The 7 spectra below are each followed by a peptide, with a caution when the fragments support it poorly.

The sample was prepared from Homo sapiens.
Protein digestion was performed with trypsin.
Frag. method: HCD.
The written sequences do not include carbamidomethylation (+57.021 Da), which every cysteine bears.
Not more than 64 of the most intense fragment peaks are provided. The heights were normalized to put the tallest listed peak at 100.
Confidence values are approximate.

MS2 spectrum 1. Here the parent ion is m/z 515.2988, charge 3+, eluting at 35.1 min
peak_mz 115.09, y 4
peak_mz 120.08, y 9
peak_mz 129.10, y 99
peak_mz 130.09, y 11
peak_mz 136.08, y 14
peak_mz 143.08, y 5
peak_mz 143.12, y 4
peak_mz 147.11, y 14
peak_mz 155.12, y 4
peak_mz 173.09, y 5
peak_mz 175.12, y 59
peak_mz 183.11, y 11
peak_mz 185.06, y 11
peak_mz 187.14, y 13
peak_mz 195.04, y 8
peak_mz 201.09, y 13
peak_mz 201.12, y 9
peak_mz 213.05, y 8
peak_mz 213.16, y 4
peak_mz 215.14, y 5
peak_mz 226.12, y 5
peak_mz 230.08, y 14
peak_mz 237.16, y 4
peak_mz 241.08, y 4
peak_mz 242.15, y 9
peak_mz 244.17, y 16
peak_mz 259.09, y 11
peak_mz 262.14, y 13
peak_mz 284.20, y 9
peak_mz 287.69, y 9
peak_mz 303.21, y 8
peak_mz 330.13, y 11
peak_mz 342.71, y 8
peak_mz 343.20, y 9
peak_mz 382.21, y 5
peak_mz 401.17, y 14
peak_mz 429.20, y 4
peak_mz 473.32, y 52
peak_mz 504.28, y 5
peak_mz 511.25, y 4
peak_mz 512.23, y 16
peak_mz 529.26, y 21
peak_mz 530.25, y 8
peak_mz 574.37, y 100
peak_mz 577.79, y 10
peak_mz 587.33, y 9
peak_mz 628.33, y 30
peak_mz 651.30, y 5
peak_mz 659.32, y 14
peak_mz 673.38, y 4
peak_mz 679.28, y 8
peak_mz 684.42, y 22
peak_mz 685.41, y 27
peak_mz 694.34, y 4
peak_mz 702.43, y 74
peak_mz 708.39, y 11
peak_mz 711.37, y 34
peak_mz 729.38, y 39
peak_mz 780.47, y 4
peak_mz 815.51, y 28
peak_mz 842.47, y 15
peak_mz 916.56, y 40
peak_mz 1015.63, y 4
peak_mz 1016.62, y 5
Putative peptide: KAAEEVTLQTGIKR
Confidence in the match: 99%
Close rivals: none found
Mods: none
Peak annotations:
115.09	int(AA-CO)
143.08	int(AA)
173.09	int(AE-CO)
175.12	y1
183.11	b2-NH3
187.14	int(TL-CO)
201.09	int(AE)
201.12	int(VT)
215.14	int(TL)
237.16	y4²⁺
241.08	int(EE-H2O)
242.15	int(LQ)
259.09	int(EE)
287.69	y5²⁺
303.21	y2
330.13	int(AEE)
342.71	y6-H2O²⁺
343.20	y6-NH3²⁺
382.21	b4-H2O
401.17	int(AAEE)
429.20	int(AEEV)
473.32	y4
511.25	b5-H2O
512.23	b5-NH3
529.26	b5
574.37	y5
628.33	b6
684.42	y6-H2O
685.41	y6-NH3
702.43	y6
708.39	y13²⁺
711.37	b7-H2O
729.38	b7
815.51	y7
842.47	b8
916.56	y8
1015.63	y9
1016.62	y9 13C

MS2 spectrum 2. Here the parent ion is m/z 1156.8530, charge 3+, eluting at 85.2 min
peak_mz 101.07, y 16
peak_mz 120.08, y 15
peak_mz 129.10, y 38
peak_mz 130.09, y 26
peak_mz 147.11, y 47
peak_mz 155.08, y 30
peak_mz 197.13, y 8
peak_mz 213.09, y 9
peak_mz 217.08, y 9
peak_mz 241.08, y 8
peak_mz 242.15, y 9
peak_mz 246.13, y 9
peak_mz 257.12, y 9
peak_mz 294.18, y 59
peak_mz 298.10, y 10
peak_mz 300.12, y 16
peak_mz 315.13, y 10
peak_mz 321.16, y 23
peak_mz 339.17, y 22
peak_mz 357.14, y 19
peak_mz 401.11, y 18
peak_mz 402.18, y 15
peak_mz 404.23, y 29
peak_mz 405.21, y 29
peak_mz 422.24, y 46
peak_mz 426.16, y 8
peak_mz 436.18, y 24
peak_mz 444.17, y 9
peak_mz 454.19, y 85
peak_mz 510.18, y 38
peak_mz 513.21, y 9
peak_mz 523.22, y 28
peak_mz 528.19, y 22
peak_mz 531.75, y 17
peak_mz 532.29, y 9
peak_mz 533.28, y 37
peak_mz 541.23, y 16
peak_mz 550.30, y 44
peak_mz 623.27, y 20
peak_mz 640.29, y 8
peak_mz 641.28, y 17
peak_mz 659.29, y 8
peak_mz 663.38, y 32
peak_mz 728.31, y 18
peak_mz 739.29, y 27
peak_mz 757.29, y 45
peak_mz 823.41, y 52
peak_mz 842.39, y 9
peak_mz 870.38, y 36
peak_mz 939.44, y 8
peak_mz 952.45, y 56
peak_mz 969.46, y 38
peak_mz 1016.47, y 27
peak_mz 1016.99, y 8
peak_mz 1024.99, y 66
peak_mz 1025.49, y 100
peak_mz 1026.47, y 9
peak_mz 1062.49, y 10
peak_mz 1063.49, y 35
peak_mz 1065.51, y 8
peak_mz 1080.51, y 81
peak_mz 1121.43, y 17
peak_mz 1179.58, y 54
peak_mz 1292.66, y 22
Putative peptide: QGEETLSCSEEGLPGPSDSSELVQECLQQFK
Confidence in the match: 90%
Close rivals: none found
Mods: only the fixed ones
Peak annotations:
101.07	a1
120.08	immonium F
129.10	y1-H2O
130.09	y1-NH3
147.11	y1
155.08	int(PG)
217.08	int(SE)
242.15	int(LQ)
257.12	int(QQ)
294.18	y2
298.10	b3-NH3
300.12	int(PSD)
315.13	b3
339.17	int(PGPS)
357.14	int(GPSD)
402.18	int(CLQ)
404.23	y3-H2O
405.21	y3-NH3
422.24	y3
426.16	b4-H2O
444.17	b4
454.19	int(PGPSD)
528.19	b5-NH3
531.75	y8-H2O²⁺
532.29	y4-H2O
533.28	y4-NH3
541.23	int(PGPSDS)
550.30	y4
640.29	b6-H2O
641.28	b6-NH3
663.38	y5
728.31	b7-NH3
823.41	y6
939.44	y16-NH3²⁺
952.45	y7
1016.47	y18-NH3²⁺
1024.99	y18²⁺
1025.49	y18²⁺ 13C
1062.49	y8-H2O
1063.49	y8-NH3
1080.51	y8
1121.43	b10
1179.58	y9
1292.66	y10

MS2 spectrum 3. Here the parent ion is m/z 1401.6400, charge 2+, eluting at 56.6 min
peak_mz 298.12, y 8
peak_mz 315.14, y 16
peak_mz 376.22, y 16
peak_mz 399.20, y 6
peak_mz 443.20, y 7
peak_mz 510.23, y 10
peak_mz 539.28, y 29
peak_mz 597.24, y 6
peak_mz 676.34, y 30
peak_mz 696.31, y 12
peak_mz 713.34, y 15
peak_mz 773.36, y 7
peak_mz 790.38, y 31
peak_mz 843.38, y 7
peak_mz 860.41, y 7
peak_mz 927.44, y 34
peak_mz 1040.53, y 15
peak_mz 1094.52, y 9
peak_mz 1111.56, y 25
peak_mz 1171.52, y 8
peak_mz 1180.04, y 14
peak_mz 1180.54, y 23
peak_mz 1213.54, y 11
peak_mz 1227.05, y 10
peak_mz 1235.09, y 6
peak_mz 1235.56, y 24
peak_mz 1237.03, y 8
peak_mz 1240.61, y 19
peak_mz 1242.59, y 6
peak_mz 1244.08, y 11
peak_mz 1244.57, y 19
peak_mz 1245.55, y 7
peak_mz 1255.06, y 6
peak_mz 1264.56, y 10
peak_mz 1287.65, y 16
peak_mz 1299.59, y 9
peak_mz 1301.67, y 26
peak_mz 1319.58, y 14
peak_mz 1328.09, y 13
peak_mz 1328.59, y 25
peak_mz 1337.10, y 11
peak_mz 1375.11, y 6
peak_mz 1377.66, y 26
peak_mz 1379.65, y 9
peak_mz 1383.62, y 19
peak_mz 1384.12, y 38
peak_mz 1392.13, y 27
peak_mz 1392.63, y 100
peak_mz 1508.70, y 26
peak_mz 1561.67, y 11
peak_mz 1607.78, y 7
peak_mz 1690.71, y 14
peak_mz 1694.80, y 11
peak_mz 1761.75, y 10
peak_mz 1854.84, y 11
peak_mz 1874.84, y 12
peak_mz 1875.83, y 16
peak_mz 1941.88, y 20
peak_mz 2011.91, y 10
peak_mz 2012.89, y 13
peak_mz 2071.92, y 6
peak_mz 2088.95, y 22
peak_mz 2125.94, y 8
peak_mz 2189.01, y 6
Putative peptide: WQQGNVFSCSVMHEALHNHYTQK via the M+1 peak
Confidence in the match: 90%
Close rivals: none found
Mods: only the fixed ones
Peak annotations:
298.12	b2-NH3
315.14	b2
376.22	y3
399.20	int(QGNV)
443.20	b3
539.28	y4
597.24	b5-NH3
676.34	y5
696.31	b6-NH3
713.34	b6
773.36	y6-NH3
790.38	y6
843.38	b7-NH3
860.41	b7
927.44	y7
1040.53	y8
1094.52	y18²⁺
1111.56	y9
1171.52	y20-NH3²⁺
1180.04	y20²⁺
1180.54	y20²⁺ 13C
1213.54	b20²⁺
1235.56	y21-NH3²⁺
1240.61	y10
1244.08	y21²⁺
1244.57	y21²⁺ 13C
1255.06	b21-H2O²⁺
1299.59	y22-NH3²⁺
1319.58	b22-NH3²⁺
1328.09	b22²⁺
1328.59	b22²⁺ 13C
1377.66	y11
1392.13	precursor-H2O²⁺
1392.63	precursor-NH3²⁺
1508.70	y12
1561.67	b13
1607.78	y13
1690.71	b14
1694.80	y14
1761.75	b15
1854.84	y15
1874.84	b16
1875.83	b16 13C
1941.88	y16
2011.91	b17
2071.92	y17-NH3
2088.95	y17
2125.94	b18

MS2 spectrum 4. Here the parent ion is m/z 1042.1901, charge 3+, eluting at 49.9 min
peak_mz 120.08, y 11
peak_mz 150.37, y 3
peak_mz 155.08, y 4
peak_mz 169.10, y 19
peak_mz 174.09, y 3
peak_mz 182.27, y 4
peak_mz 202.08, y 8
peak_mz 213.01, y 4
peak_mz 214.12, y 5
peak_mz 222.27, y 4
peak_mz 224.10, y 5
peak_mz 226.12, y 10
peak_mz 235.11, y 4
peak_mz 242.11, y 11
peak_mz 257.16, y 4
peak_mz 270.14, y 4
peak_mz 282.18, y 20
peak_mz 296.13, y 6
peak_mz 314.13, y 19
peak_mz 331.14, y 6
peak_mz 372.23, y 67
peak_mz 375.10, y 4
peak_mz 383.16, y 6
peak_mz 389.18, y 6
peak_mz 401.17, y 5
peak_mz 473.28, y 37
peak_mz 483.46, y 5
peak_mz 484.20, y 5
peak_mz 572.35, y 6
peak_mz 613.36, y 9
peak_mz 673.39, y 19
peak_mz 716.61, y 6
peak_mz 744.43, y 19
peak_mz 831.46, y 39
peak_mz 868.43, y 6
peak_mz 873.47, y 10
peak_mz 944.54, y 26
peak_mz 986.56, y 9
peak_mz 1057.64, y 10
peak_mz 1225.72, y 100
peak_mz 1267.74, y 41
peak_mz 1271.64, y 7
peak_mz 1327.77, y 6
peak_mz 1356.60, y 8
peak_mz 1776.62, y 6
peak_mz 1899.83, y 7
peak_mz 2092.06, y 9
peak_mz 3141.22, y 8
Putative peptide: NSFSFSDEK[Acetyl]LNSPTDSTPALLSATVTPQK
Confidence in the match: 65%
Close rivals: [Acetyl]-NSFSFSDEKLNSPTDSTPALLSATVTPQK (25%)
Peak annotations for the first candidate:
120.08	immonium F
169.10	int(PA)
174.09	a2
202.08	b2
226.12	int(PQ)
282.18	int(PAL)
296.13	int(PTD-H2O)
314.13	int(PTD)
331.14	b3-H2O
372.23	y3
401.17	int(SPTD)
473.28	y4
572.35	y5
613.36	y12²⁺
673.39	y6
744.43	y7
831.46	y8
944.54	y9
1057.64	y10
1225.72	y12
1271.64	y24²⁺
1899.83	b17

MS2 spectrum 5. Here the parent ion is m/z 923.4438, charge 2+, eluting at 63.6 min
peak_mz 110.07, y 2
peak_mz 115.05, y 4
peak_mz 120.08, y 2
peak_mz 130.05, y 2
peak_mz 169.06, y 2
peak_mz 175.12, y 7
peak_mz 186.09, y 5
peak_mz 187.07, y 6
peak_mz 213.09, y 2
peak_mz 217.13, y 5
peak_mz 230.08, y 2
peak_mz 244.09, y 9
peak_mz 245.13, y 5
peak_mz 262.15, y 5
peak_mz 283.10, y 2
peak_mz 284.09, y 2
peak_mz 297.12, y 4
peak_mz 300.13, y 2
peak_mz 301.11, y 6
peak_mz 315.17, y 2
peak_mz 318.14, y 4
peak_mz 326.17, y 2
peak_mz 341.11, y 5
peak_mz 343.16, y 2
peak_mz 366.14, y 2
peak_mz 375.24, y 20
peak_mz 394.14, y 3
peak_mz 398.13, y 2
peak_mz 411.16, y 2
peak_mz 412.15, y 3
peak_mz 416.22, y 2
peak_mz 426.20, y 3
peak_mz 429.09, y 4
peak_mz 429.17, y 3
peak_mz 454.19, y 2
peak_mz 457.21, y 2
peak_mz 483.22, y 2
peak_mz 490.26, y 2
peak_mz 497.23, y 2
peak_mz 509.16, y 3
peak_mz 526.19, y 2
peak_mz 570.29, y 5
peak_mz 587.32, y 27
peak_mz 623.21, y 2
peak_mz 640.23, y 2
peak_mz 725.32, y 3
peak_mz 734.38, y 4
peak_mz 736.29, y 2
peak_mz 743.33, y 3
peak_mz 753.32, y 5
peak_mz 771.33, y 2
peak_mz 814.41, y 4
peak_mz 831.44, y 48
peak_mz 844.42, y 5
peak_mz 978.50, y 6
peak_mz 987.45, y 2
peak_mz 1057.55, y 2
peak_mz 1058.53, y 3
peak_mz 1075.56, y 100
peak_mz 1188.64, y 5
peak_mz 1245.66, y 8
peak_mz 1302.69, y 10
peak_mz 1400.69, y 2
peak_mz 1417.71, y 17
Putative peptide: GGEGQN[Deamidated]GGLPFPFPDISR
Confidence in the match: 99%
Close rivals: none found
Mods: deamidation on N6
Peak annotations:
115.05	b2
120.08	immonium F
169.06	int(GE-H2O)
175.12	y1
186.09	int(GQ)
187.07	int(GE)
213.09	int(PD)
217.13	int(PF-CO)
230.08	int(N[Deamidated]GG)
244.09	b3
245.13	int(PF)
262.15	y2
283.10	b4-H2O
301.11	b4
326.17	int(PDI)
343.16	int(N[Deamidated]GGL)
375.24	y3
411.16	b5-H2O
412.15	b5-NH3
429.17	b5
457.21	int(PFPD)
490.26	y4
526.19	b6-H2O
570.29	y5-NH3
587.32	y5
640.23	b8-H2O
734.38	y6
743.33	a9
753.32	b9-H2O
771.33	b9
814.41	y7-NH3
831.44	y7
978.50	y8
1057.55	y9-H2O
1058.53	y9-NH3
1075.56	y9
1188.64	y10
1245.66	y11
1302.69	y12
1400.69	y13-NH3
1417.71	y13

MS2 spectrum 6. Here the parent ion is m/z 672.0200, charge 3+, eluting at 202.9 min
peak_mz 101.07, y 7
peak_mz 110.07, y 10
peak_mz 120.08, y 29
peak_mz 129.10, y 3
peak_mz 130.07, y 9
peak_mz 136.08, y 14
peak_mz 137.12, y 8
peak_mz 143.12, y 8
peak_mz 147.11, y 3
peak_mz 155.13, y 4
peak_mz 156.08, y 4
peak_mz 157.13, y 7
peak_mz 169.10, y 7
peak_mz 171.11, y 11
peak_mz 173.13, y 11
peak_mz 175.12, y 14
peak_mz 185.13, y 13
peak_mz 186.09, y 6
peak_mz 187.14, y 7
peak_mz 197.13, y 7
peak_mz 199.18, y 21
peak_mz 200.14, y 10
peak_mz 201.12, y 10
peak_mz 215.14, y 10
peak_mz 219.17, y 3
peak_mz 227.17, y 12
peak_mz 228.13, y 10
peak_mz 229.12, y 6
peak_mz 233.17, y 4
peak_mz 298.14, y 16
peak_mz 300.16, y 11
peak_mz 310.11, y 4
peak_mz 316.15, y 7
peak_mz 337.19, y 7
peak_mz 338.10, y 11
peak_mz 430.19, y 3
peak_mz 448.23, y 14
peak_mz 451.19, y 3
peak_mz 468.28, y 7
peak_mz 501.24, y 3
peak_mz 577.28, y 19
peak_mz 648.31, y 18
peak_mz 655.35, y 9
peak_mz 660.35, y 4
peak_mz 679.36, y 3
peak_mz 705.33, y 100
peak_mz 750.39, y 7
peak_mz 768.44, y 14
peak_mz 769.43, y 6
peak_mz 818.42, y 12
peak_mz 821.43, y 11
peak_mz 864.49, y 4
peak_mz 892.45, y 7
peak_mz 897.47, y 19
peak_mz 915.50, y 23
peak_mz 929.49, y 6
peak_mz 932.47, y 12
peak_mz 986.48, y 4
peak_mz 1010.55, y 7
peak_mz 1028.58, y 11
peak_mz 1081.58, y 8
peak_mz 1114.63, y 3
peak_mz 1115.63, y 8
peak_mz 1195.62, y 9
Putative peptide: IGPSILNSDLANLGAECLR via the M+1 peak
Confidence in the match: 90%
Close rivals: none found
Mods: only the fixed ones
Peak annotations:
143.12	a2
157.13	int(LA-CO)
171.11	b2
173.13	int(SI-CO)
175.12	y1
185.13	int(LA)
186.09	int(AN)
199.18	int(IL-CO)
200.14	int(LN-CO)
201.12	int(SI)
227.17	int(IL)
228.13	int(LN)
229.12	int(DL)
300.16	int(DLA)
316.15	y5-NH3²⁺
337.19	b4-H2O
430.19	int(LNSD)
448.23	y3
468.28	b5
577.28	y4
648.31	y5
705.33	y6
818.42	y7
897.47	b9
932.47	y8
986.48	y9-NH3
1010.55	b10
1081.58	b11
1195.62	b12

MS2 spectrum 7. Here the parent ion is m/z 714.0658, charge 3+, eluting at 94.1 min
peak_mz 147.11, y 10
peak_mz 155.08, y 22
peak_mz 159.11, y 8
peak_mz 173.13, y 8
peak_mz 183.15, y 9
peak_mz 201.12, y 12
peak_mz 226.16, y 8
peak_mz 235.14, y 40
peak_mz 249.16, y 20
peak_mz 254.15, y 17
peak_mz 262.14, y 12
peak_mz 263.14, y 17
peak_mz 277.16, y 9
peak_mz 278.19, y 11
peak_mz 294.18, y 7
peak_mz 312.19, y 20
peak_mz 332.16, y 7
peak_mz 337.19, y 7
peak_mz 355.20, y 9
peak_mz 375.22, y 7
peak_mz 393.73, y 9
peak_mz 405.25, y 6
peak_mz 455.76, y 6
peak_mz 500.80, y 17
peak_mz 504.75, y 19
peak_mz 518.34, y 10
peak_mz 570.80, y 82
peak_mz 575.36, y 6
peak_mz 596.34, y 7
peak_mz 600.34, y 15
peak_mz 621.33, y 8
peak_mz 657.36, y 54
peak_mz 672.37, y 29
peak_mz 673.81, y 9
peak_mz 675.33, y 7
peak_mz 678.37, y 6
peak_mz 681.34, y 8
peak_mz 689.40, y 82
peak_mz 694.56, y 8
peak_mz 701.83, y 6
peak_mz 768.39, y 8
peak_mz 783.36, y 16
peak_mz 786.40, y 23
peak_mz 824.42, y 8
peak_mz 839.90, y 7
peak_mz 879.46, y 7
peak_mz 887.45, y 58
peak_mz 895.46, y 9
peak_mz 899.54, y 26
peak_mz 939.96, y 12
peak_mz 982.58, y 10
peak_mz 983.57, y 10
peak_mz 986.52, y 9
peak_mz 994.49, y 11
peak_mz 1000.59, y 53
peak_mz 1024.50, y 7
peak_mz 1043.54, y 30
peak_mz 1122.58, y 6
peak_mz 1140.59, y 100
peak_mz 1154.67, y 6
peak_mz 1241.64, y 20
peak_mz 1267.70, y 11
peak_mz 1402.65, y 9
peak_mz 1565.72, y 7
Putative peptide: KYILGNPLTPGVTQ[Deamidated]GPQIDK
Confidence in the match: 99%
Close rivals: none found
Mods: deamidation on Q14
Peak annotations:
147.11	y1
155.08	int(PG)
173.13	int(VT-CO)
201.12	int(VT)
249.16	int(YI-CO)
254.15	int(PGV)
262.14	y2
277.16	int(YI)
294.18	int(PLT-H2O)
312.19	int(PLT)
355.20	int(TPGV)
375.22	y3
393.73	b7²⁺
405.25	b3
500.80	b9²⁺
518.34	b4
570.80	y11²⁺
575.36	b5
600.34	y5
621.33	y12²⁺
657.36	y6
672.37	b6-NH3
689.40	b6
768.39	y7-H2O
786.40	y7
887.45	y8
899.54	b8
982.58	b9-H2O
983.57	b9-NH3
986.52	y9
1000.59	b9
1043.54	y10
1122.58	y11-H2O
1140.59	y11
1154.67	b11
1241.64	y12